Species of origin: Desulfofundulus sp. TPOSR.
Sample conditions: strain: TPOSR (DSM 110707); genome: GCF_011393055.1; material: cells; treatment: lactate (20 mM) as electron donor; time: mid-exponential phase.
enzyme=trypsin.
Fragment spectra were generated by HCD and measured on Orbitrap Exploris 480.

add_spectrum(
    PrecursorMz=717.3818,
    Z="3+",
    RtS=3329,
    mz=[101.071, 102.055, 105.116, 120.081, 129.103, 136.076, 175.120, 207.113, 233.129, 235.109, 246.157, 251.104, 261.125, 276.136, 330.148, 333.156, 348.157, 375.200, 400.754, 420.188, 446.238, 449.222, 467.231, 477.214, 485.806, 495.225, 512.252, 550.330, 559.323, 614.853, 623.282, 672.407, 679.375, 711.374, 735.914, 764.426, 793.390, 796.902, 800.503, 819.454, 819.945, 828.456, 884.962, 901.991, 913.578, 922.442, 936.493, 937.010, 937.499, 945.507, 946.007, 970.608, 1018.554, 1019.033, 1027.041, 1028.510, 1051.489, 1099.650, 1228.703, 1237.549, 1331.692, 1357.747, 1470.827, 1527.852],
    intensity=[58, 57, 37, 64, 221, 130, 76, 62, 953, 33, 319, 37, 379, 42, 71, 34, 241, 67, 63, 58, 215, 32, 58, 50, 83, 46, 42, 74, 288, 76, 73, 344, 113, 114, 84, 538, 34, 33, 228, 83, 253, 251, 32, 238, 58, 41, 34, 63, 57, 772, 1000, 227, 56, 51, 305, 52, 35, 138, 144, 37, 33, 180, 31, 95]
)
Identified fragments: 101.071 [immonium Q], 102.055 [immonium E], 120.081 [immonium F], 136.076 [immonium Y], 175.120 [y1], 207.113 [internal SF-CO], 233.129 [a2], 235.109 [internal SF], 246.157 [y2], 251.104 [internal YS], 261.125 [b2], 276.136 [internal FQ], 330.148 [b3-H2O], 333.156 [internal FQG], 348.157 [b3], 375.200 [y3], 400.754 [y7++], 420.188 [internal SFQG], 446.238 [y4], 467.231 [a4], 477.214 [b4-H2O], 485.806 [y9++], 495.225 [b4], 550.330 [y10++], 559.323 [y5], 614.853 [y11++], 623.282 [b5], 672.407 [y6], 679.375 [y12++], 711.374 [parent-H2O+++], 735.914 [y13++], 764.426 [y14++], 793.390 [b7], 800.503 [y7], 819.454 [y15-H2O++], 819.945 [y15-NH3++], 828.456 [y15++], 901.991 [y16++], 913.578 [y8], 922.442 [b8], 936.493 [y17-H2O++], 945.507 [y17++], 946.007 [y17++ iso1], 970.608 [y9], 1027.041 [y18++], 1051.489 [b9], 1099.650 [y10], 1228.703 [y11], 1237.549 [b11], 1357.747 [y12], 1470.827 [y13], 1527.852 [y14]
Ranking: {"PYSFQGLEEEGLKLLAEAR": "near certain"}
Error: +8.4 ppm | Bonds covered: 18 of 18 | Peptide ends: one end was not made by the enzyme | Order taken from the database: none